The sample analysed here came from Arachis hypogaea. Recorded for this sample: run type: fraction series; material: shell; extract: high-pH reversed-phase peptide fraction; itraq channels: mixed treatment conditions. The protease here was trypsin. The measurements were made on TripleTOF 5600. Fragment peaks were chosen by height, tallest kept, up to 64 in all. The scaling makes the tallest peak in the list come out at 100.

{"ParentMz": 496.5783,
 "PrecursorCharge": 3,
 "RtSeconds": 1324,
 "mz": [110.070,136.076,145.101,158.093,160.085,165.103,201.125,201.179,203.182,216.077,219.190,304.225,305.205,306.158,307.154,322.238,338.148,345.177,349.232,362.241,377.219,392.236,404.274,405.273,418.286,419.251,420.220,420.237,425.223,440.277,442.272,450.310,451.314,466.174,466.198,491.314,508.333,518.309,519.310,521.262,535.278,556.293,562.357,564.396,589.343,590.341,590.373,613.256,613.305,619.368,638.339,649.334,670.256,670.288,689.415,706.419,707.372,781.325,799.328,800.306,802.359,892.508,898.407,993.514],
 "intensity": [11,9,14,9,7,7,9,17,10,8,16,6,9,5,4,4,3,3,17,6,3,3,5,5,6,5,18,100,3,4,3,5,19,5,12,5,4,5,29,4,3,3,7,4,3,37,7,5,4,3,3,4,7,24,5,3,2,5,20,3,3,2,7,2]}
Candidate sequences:
- [iTRAQ8plex]-DVAVEGFC[Carbamidomethyl]MR - 99%
Modifications: an iTRAQ 8-plex tag on the N-terminus and carbamidomethylation on C8
Precursor mass error: -5.7 ppm
Cleavages seen: 8 of 9
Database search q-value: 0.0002
Order not fixed by the main ion series: M9-R10
Peak labels:
- y1-17, 158.09
- y2, 306.16
- a1, 392.24
- b1, 420.24
- y3, 466.20
- a2, 491.31
- b2, 519.31
- a3, 562.36
- b3, 590.34
- y4, 613.26
- y5, 670.29
- b4, 689.42
- y6-18, 781.33
- y6, 799.33
- y7, 898.41